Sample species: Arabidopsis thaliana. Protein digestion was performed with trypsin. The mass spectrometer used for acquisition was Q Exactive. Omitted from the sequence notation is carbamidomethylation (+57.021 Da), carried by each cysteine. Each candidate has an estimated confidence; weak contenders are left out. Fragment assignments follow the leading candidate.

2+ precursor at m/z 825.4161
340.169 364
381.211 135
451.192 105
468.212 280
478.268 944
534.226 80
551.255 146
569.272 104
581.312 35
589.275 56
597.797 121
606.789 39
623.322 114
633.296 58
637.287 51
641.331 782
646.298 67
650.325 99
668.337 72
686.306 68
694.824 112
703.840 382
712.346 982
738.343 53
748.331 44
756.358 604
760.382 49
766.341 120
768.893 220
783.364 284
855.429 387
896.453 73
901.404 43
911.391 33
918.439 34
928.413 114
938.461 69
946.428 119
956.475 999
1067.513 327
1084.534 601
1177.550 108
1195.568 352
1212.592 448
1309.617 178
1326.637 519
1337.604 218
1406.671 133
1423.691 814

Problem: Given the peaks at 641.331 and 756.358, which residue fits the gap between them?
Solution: Observed difference: 115.027. Matching residue: aspartate (D). Residue mass: 115.027.

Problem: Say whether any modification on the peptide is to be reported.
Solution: Yes. Reportable: acetylation on the N-terminus.

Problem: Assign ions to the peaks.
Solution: y_3+ +SFK 381.211 | y_4+ +P 478.268 | y_5+ +Y 641.331 | y_6+ +D 756.358 | y_7+ +V 855.429 | y_8+ +T 956.475 | y_9+ +Q 1084.534 | y_10+ +Q 1212.592 | y_11+ +N 1326.637 | y_12+ +P 1423.691 | y_12++ 712.346 | y_13++ +L 768.893 | y_5-H2O+ 623.322 | y_6-H2O+ 738.343 | y_8-H2O+ 938.461 | y_9-NH3+ 1067.513 | y_10-NH3+ 1195.568 | y_10-H2O++ 597.797 | y_11-NH3+ 1309.617 | y_12-NH3+ 1406.671 | y_12-NH3++ 703.840 | y_13-NH3++ 760.382 | internal PNQQT 569.272 | internal PNQQTV 668.337

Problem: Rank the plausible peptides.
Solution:
- (+42.01)-ALPNQQTVDYPSFK - very strong